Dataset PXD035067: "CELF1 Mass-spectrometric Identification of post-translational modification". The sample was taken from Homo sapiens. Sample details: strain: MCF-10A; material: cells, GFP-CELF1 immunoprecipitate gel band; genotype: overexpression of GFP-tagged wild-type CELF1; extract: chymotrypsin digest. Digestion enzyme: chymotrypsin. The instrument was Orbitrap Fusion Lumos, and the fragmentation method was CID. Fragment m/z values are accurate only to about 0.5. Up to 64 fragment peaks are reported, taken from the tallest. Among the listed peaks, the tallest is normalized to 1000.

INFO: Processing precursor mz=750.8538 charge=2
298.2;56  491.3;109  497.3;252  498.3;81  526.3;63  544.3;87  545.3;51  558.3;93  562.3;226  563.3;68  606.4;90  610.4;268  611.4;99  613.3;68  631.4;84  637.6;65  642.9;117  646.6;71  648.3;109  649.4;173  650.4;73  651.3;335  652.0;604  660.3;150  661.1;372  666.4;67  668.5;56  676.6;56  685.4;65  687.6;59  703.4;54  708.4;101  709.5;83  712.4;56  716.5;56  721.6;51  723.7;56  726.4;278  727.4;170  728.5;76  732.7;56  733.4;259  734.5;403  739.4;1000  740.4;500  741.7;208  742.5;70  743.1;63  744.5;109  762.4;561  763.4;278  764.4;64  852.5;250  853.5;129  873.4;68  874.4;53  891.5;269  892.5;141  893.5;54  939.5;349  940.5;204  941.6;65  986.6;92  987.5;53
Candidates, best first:
* SSSTQASIEIDSLY 0.90
Precursor error: -4.1 ppm | Backbone bonds with an ion: 6 of 13 | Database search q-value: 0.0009 | Neutral mass: 1499.693 Da
Labelled peaks: {"b5": 491.3, "y4": 497.3, "y4 isotope": 498.3, "b6-18": 544.3, "b6": 562.3, "b6 isotope": 563.3, "y5": 610.4, "y5 isotope": 611.4, "b7-18": 631.4, "b7": 649.4, "b7 isotope": 650.4, "y6": 739.4, "y6 isotope": 740.4, "b8-18": 744.5, "b8": 762.4, "b8 isotope": 763.4, "y7": 852.5, "y7 isotope": 853.5, "b9-18": 873.4, "b9": 891.5, "b9 isotope": 892.5, "y8": 939.5, "y8 isotope": 940.5, "b10-18": 986.6}